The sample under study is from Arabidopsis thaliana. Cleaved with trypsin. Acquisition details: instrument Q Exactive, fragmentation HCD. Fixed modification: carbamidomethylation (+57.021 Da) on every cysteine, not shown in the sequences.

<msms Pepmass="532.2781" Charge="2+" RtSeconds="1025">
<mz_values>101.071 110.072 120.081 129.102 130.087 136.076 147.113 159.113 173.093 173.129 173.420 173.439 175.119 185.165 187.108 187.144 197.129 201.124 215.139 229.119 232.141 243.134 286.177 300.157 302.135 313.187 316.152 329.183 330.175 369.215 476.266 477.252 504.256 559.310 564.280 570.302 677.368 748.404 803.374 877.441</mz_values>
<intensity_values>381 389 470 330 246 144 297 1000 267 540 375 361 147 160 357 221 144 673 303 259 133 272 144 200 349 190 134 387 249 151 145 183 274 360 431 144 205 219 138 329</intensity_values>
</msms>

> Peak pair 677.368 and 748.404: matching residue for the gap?
Peak-to-peak difference 71.036; matches alanine (A), residue mass 71.037.

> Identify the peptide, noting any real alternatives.
1. SVEALSGCLK (confidence 99%)

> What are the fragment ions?
- y1-H2O+, 129.102
- y1-NH3+, 130.087
- y1+, 147.113
- a2+, 159.113
- b2+, 187.108
- int VEA, 300.157
- b3+, 316.152
- int ALSG, 329.183
- y4+, 477.252
- y5+, 564.280
- y6+, 677.368
- y7+, 748.404
- y8+, 877.441

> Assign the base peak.
m/z 159.113 = a2+; the first 2 residues (SV), charge 1+, minus CO.

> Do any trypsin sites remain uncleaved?
No, none.

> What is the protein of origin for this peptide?
Pyruvate kinase (At3g52990, Q94KE3), residues 42 to 51 (other genes whose proteins hold it: 3).